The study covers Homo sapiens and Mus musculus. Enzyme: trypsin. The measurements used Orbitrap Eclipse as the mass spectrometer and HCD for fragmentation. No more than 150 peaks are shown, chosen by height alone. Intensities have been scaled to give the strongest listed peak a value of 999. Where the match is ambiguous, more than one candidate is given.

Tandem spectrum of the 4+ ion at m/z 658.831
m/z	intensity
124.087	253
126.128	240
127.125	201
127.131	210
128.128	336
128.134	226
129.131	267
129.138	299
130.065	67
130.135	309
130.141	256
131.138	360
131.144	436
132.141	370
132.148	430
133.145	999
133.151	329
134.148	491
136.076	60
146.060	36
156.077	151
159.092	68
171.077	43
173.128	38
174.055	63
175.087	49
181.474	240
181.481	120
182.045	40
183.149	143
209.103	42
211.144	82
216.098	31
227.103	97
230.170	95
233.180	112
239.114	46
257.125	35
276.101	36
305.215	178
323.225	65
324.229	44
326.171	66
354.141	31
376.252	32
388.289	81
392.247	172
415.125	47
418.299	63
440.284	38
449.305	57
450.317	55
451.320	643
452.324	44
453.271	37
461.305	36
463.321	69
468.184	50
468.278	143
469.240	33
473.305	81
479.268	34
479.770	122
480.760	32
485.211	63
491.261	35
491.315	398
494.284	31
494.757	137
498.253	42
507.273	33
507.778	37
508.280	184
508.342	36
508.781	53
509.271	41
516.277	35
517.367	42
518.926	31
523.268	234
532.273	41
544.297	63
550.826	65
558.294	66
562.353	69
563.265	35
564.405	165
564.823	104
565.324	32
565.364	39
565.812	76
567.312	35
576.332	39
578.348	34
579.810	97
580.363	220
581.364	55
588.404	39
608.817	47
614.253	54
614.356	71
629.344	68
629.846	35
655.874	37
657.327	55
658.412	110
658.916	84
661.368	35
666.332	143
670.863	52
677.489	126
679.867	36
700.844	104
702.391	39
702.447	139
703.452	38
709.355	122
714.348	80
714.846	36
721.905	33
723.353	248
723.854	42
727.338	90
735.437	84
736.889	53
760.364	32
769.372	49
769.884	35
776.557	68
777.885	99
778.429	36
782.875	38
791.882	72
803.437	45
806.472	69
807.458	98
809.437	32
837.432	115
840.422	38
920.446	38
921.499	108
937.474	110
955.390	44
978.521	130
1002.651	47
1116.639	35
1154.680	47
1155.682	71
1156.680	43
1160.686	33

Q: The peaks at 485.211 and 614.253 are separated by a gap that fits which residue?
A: Difference 129.042, in line with glutamate (E) (residue mass 129.043).

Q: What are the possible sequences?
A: [TMTpro]-SVPFADGHTDNHLPLLENNTH - 0.99

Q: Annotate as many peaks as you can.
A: 133.145 is reporter ion, 134.148 is reporter ion, 131.144 is reporter ion, 132.148 is reporter ion, 491.315 is b2, 132.141 is reporter ion, 131.138 is reporter ion, 128.128 is reporter ion, 133.151 is reporter ion, 130.135 is reporter ion, 129.138 is reporter ion, 129.131 is reporter ion, 130.141 is reporter ion, 723.353 is b11^2+, 126.128 is reporter ion, 128.134 is reporter ion, 127.131 is reporter ion, 127.125 is reporter ion, 305.215 is cleaved tag, 392.247 is b1, 156.077 is y1, 666.332 is b10^2+, 978.521 is b7, 937.474 is y8, 921.499 is b6, 727.338 is y6, 735.437 is b4, 473.305 is b2-18, 714.348 is b11-18^2+, 791.882 is b12^2+, 806.472 is b5, 463.321 is a2, 558.294 is b8^2+, 485.211 is y4, 614.253 is y5, 468.184 is y4-17, 608.817 is b9^2+, 239.114 is y2-18, 324.229 is internal-LPL, 723.854 is b11^2+ M+1, 782.875 is b12-18^2+, 920.446 is y8-17, 840.422 is y7, 453.271 is internal-PLLE, 714.846 is b11-18^2+ M+1, 257.125 is y2, 567.312 is internal-PLLEN, 469.240 is y8^2+, 354.141 is y3-17

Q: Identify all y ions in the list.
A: y1, y2, y4, y5, y6, y7 and y8.